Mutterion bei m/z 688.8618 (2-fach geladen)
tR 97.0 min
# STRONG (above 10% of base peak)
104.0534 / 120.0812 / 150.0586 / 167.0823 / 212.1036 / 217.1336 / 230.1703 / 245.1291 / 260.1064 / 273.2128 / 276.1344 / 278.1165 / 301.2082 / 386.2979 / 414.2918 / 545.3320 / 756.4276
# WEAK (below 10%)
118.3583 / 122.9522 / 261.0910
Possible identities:
  (tmt)-ALMPNVPFQM, probability 99%
Chemical formula: C60[13C]4H102N13[15N]O15S2
Precursor mass error: -7.6 ppm
Intensity explained: 96%
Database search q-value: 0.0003
Source protein: Pyruvate carboxylase (pcxa, A0A0R4IFJ4)
Protein positions: 634-643
Species: Danio rerio
Marked peaks:
| m/z | ion |
|---|---|
| 150.0586 | y1 |
| 278.1165 | y2 |
| 301.2082 | b1 |
| 414.2918 | b2 |
| 545.3320 | b3 |
| 756.4276 | b5 |
| 260.1064 | y2-H2O |
| 261.0910 | y2-NH3 |
| 273.2128 | a1 |
| 386.2979 | a2 |
| 212.1036 | int(PN) |
| 217.1336 | int(PF-CO) |
| 245.1291 | int(PF) |
| 276.1344 | int(FQ) |
| 104.0534 | immonium M |
| 120.0812 | immonium F |
| 230.1703 | tag ion |

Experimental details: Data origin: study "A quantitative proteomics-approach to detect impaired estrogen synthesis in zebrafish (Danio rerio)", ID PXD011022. Species: Danio rerio. Sample details: material: liver; time: 21 days exposure. The sample was digested using trypsin. These spectra were measured on Q Exactive.